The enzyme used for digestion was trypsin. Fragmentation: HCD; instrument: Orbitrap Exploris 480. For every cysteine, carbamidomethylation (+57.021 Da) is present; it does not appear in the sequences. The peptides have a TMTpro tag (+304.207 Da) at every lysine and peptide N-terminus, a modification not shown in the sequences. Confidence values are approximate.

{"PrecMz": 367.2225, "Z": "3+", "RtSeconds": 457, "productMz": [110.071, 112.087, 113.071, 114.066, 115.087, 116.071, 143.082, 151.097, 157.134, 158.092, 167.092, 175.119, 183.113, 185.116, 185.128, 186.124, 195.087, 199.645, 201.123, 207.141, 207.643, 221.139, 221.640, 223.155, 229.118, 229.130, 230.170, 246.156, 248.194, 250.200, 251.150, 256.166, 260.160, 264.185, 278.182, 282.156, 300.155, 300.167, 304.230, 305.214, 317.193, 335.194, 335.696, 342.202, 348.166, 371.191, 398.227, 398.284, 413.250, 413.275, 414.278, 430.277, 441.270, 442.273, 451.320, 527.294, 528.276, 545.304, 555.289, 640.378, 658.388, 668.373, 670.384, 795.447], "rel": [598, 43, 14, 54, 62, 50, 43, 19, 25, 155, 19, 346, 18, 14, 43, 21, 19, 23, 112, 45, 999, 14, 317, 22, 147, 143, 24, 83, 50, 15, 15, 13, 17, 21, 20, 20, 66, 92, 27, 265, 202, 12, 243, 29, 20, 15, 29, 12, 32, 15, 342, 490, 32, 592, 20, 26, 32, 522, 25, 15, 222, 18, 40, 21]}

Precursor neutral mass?
1098.646 Da, i.e. (m/z − 1.00728) × 3.

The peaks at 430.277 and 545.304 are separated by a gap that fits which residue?
The gap comes to 115.027. The residue that fits is aspartate (D), residue mass 115.027.

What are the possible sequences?
- HLDLAAR, probability 0.99

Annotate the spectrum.
immonium H	110.071
immonium R-NH3	112.087
internal-AA-CO	115.087
internal-AA	143.082
internal-LA-CO	157.134
y1-NH3+	158.092
y1+	175.119
internal-LA	185.128
internal-LD-CO	201.123
b1++	221.640
internal-LD	229.118
y2-NH3+	229.130
y2+	246.156
internal-LAA	256.166
b2++	278.182
internal-DLA	300.155
y3-NH3+	300.167
intact tag	305.214
y3+	317.193
b3++	335.696
internal-LDL	342.202
internal-DLAA	371.191
y4-NH3+	413.250
a1+	414.278
y4+	430.277
b1+	442.273
y5-H2O+	527.294
y5-NH3+	528.276
y5+	545.304
y6-H2O+	640.378
y6+	658.388
b3+	670.384